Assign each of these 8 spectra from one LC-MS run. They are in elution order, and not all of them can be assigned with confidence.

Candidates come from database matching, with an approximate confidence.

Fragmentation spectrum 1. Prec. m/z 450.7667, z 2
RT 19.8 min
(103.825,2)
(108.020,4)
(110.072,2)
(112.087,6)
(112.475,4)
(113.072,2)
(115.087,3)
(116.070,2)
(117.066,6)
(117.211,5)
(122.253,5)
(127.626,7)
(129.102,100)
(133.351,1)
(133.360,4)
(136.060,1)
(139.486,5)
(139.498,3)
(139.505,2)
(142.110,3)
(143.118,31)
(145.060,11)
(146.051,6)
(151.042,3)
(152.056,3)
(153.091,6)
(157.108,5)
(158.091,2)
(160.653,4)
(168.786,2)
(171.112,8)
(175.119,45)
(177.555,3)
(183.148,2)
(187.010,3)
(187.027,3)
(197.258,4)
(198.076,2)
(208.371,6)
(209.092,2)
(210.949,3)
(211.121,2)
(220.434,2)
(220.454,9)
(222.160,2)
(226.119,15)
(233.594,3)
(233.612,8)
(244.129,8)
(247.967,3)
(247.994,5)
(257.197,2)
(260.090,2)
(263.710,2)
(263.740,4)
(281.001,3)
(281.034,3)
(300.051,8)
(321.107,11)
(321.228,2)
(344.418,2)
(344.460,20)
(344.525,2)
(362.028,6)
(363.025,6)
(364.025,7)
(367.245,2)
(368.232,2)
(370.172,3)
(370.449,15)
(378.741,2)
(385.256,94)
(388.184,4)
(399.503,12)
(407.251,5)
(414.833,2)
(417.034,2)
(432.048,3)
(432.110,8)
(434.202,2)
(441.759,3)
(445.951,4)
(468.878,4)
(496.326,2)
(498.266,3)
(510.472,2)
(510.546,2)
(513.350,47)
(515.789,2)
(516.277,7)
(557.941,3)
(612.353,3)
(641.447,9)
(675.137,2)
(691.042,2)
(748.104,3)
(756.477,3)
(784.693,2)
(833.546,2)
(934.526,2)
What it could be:
1. SGDKKPLR: very high, 99%
Fragment assignments: y3 at 385.26, y4 at 513.35, y1 at 175.12, b2 at 145.06, y5 at 641.45, b5 at 516.28, a2 at 117.07, immonium R-NH3 at 112.09, y7^2+ at 407.25, y1-H2O at 157.11, b4 at 388.18, parent-H2O^2+ at 441.76, b4-H2O at 370.17, b5-H2O at 498.27, y6 at 756.48, y1-NH3 at 158.09, y5^2+ at 321.23, y3-H2O at 367.25, y3-NH3 at 368.23, y4-NH3 at 496.33, y6^2+ at 378.74, b3 at 260.09

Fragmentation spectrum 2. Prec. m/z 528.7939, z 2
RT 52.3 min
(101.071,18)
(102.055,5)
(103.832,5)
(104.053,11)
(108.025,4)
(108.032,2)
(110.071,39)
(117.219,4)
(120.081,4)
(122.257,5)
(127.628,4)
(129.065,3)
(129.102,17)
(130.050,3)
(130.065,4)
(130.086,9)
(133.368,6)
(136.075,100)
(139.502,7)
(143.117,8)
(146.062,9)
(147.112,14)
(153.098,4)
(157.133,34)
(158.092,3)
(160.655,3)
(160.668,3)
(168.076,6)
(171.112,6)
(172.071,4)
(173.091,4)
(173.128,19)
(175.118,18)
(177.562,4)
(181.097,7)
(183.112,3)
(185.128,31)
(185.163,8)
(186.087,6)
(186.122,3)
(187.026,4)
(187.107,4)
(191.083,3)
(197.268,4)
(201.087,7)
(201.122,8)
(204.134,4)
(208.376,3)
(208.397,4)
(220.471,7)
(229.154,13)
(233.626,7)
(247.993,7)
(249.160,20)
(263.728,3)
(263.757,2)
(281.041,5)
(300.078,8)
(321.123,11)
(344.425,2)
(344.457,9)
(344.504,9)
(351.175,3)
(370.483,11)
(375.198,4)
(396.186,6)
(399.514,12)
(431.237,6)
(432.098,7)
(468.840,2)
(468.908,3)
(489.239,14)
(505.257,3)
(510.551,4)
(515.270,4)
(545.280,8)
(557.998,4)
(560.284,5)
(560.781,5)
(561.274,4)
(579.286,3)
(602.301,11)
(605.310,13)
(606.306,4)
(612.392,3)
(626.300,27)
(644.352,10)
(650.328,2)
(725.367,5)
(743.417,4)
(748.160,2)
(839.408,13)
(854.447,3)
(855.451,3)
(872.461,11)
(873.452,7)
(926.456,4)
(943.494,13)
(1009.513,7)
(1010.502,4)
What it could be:
1. IAEVVNHFK: very high, 99%
Fragment assignments: immonium H at 110.07, a2 at 157.13, b2 at 185.13, y1-H2O at 129.10, y1 at 147.11, y8 at 943.49, y7 at 872.46, y5 at 644.35, y1-NH3 at 130.09, y4 at 545.28, y3 at 431.24, immonium E at 102.06, immonium F at 120.08, y6 at 743.42, y7-H2O M+1 at 855.45, y7-H2O at 854.45, int VNH at 351.18

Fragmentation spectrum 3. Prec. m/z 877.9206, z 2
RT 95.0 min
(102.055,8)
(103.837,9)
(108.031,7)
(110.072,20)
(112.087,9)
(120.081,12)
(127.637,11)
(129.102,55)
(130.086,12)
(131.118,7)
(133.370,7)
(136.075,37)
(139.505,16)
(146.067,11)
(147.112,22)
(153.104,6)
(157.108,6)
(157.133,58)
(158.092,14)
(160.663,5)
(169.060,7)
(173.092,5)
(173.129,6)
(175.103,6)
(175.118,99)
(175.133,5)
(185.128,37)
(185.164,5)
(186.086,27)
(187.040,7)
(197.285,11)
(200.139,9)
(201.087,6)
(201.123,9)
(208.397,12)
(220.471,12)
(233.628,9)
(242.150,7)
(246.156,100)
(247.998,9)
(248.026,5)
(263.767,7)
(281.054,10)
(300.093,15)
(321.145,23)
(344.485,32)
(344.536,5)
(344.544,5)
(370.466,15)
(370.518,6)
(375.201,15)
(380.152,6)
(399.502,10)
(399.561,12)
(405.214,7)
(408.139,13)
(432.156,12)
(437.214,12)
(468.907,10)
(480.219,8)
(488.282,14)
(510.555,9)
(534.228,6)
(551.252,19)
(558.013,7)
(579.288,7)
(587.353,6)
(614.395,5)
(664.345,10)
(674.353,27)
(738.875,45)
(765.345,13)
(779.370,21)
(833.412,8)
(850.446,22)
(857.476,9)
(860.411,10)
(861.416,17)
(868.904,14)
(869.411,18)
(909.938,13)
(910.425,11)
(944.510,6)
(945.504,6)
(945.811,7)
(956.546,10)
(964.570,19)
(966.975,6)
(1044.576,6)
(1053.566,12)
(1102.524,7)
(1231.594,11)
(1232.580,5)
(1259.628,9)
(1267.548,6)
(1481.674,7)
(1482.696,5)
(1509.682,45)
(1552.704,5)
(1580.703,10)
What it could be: no reliable match

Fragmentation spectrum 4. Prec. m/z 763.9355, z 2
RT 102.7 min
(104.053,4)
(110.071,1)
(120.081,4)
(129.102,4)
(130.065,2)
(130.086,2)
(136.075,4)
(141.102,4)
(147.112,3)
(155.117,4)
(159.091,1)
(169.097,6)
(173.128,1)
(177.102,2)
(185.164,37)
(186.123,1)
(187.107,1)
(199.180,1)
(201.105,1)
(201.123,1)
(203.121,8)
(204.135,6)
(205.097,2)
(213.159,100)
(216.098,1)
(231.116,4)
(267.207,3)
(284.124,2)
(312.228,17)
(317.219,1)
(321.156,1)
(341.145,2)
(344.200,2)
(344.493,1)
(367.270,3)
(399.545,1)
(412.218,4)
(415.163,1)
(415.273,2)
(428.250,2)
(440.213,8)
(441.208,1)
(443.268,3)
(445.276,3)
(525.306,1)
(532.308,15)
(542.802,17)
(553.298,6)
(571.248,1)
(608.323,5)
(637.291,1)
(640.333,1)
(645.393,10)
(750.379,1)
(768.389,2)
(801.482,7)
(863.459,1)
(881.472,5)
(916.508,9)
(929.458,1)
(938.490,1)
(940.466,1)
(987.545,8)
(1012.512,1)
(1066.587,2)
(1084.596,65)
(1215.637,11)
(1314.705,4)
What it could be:
1. VLVMPADGVISQLGK: very high, 99%
Fragment assignments: b2 at 213.16, y11 at 1084.60, a2 at 185.16, b3 at 312.23, y11^2+ at 542.80, y5 at 532.31, y12 at 1215.64, y6 at 645.39, y9 at 916.51, int PADGV at 440.21, int VM-CO at 203.12, y10 at 987.55, y8 at 801.48, y2 at 204.14, int PA at 169.10, int PADGVI at 553.30, y12^2+ at 608.32, int VM at 231.12, y13 at 1314.71, int PA-CO at 141.10, immonium M at 104.05, y1-H2O at 129.10, y4 at 445.28, y1 at 147.11, b4 at 443.27, int LVM at 344.20, y11-H2O at 1066.59, a4 at 415.27, y4-NH3 at 428.25, y1-NH3 at 130.09, int PAD at 284.12, int PADG at 341.15, int IS-CO at 173.13, int IS at 201.12, int MPAD at 415.16, y2-H2O at 186.12, int SQ at 216.10, y3 at 317.22, y2-NH3 at 187.11

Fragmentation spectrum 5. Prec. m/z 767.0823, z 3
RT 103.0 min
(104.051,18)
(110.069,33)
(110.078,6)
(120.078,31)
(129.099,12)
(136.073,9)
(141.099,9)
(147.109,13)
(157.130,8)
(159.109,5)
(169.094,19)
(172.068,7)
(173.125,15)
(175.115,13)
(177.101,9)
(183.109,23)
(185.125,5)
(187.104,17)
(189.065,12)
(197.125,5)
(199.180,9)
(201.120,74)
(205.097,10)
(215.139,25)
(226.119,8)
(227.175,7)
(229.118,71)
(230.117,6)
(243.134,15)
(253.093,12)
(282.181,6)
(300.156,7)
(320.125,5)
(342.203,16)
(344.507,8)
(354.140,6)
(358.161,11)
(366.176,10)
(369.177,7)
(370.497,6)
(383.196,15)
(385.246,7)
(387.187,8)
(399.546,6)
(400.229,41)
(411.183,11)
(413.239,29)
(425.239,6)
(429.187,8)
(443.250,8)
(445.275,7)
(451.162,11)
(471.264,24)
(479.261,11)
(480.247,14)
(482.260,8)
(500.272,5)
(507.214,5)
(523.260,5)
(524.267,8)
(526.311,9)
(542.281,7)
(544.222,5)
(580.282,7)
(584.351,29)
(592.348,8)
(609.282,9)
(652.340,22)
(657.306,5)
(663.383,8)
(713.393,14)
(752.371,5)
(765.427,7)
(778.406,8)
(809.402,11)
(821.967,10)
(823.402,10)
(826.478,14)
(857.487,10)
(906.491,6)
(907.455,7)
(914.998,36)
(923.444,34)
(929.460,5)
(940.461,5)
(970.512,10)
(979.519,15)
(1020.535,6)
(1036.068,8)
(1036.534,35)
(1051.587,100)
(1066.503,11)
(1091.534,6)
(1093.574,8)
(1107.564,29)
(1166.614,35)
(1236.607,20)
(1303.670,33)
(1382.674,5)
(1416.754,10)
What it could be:
1. LDLEN(deam)AILIHDPQLELAPQR: very high, 99%
Fragment assignments: y9 at 1051.59, a2 at 201.12, b2 at 229.12, y3 at 400.23, y10 at 1166.61, y11 at 1303.67, immonium H at 110.07, int N(deam)AIL at 413.24, y5 at 584.35, int LE-CO at 215.14, y4 at 471.26, y11^2+ at 652.34, b3 at 342.20, y17^2+ at 979.52, int LE at 243.13, y7 at 826.48, y6 at 713.39, int HD at 253.09, int DLE at 358.16, int LIHD at 479.26, y12 at 1416.75, y15^2+ at 857.49, y17-H2O^2+ at 970.51, y14^2+ at 821.97, int IHD at 366.18, int IL-CO at 199.18, y19^2+ at 1093.57, y18^2+ at 1036.07, int PQ at 226.12, int N(deam)AI at 300.16, int IL at 227.18, y13^2+ at 765.43, int LAP at 282.18, b6 at 657.31

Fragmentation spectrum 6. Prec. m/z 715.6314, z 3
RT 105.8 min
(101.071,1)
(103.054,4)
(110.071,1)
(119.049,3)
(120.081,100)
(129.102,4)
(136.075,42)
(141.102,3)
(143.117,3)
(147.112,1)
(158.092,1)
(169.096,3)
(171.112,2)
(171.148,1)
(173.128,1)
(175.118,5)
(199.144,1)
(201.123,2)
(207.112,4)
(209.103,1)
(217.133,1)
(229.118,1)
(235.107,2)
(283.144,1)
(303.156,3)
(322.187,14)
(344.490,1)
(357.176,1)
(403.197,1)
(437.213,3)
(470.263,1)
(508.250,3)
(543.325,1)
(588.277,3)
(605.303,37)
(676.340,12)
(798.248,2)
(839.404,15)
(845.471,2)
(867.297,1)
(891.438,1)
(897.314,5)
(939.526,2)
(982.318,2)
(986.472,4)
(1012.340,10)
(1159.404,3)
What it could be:
1. ISQSVDDVDFFYAPADFR with an iron(III) ion in place of three protons (+52.911 Da) (unlocalised): high, 90%
Fragment assignments: immonium F at 120.08, immonium Y at 136.08, y5 at 605.30, y7 at 839.40, y2 at 322.19, y6 at 676.34, b9 at 1012.34, y1 at 175.12, b8 at 897.31, y8 at 986.47, int YA-CO at 207.11, y4 at 508.25, y5-NH3 at 588.28, b10 at 1159.40, int AP at 169.10, int AP-CO at 141.10, y3 at 437.21, y5^2+ at 303.16, b2 at 201.12, b7 at 798.25, int YA at 235.11, y1-NH3 at 158.09, immonium Q at 101.07, a2 at 173.13, int YAPA at 403.20

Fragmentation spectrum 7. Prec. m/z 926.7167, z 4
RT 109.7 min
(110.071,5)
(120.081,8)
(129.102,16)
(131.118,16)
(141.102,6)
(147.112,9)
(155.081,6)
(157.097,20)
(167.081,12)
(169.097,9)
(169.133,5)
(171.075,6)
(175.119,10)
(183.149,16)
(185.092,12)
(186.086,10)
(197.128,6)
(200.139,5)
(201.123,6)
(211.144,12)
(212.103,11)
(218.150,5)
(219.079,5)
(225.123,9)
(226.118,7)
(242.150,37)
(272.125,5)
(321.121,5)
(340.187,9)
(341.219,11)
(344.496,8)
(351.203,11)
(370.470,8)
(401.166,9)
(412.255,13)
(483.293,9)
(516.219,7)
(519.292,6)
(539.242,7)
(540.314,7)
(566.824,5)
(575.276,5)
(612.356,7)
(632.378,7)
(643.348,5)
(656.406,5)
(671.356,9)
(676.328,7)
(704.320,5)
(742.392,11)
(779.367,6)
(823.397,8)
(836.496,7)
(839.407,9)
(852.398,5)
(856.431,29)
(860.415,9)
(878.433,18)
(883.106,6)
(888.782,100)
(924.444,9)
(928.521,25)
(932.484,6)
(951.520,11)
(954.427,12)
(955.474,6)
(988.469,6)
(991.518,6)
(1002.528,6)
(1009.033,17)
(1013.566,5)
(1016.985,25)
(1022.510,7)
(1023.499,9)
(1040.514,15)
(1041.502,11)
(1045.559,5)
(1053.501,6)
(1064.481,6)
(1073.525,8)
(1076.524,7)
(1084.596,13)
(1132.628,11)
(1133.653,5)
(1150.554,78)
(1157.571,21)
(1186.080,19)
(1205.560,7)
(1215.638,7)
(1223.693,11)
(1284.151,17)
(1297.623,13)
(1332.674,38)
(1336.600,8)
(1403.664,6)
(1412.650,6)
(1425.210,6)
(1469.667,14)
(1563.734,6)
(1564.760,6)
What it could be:
1. EVM(ox)EALVRHLWLEVKGVDLGDFPVMTFAEAER at M+1: low, 60%
2. EVMEALVRHLW(ox)LEVKGVDLGDFPVMTFAEAER at M+1: very low, 25%
Fragment assignments (first sequence): y10 at 1150.55, y13 at 1469.67, y11 at 1297.62, y8 at 954.43, y1 at 175.12, immonium F at 120.08, y7 at 823.40, y12 at 1412.65, a2 at 201.12, y14-H2O at 1564.76, y9 at 1053.50, y5 at 575.28, immonium H at 110.07

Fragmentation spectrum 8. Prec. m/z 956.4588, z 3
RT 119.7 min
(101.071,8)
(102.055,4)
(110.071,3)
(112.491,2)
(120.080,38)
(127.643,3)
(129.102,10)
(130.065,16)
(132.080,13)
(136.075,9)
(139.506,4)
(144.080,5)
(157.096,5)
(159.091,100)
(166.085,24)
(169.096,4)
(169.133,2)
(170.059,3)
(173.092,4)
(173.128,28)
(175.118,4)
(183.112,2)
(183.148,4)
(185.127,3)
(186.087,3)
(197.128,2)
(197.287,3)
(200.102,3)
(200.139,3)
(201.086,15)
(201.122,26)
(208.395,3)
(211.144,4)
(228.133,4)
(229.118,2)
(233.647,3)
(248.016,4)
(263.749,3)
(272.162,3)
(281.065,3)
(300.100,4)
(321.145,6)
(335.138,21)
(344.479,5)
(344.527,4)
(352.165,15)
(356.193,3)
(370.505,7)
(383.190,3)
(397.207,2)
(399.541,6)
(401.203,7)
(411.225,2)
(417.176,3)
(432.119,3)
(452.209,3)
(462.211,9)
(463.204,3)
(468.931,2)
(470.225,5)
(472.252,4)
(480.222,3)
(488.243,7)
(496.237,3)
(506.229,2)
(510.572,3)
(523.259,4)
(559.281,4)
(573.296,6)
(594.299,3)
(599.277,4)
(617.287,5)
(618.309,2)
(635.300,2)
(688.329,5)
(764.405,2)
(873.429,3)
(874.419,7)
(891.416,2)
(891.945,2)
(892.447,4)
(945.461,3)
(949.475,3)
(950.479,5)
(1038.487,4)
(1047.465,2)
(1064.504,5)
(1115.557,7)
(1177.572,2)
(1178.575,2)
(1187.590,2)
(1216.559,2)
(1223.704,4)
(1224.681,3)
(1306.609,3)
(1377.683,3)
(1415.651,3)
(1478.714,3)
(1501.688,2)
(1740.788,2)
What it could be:
1. SLAESFAANFTAELDNAGLAHGTVQWF: very high, 99%
Fragment assignments: immonium W at 159.09, immonium F at 120.08, a2 at 173.13, b2 at 201.12, y1 at 166.09, y2 at 352.17, int AE at 201.09, y3-H2O at 462.21, immonium Q at 101.07, b4 at 401.20, y7 at 874.42, y10 at 1115.56, b5-H2O at 470.23, b7-H2O at 688.33, b6-H2O at 617.29, int VQ at 228.13, int TA at 173.09, b10 at 1038.49, immonium E at 102.06, y3-NH3 at 463.20, y8 at 945.46, int NAGL at 356.19, int AN at 186.09, b4-H2O at 383.19, y3 at 480.22, immonium H at 110.07, b3 at 272.16, int VQ-CO at 200.14, y13 at 1415.65, int LA at 185.13, b6 at 635.30, b9 at 891.42, int LD at 229.12, b2-H2O at 183.11

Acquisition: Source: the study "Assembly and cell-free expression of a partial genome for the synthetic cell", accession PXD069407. A multicistronic plasmid carrying several genes relevant to a synthetic cell, forming a partial minimal genome, was expressed in the recombinant PURE cell-free system. Sample conditions: material: cell-free expression reaction (PURE system); time: 16 h at 37 °C; extract: tryptic digest. Proteolysis was carried out with trypsin. Measurements were performed with Q Exactive as the instrument.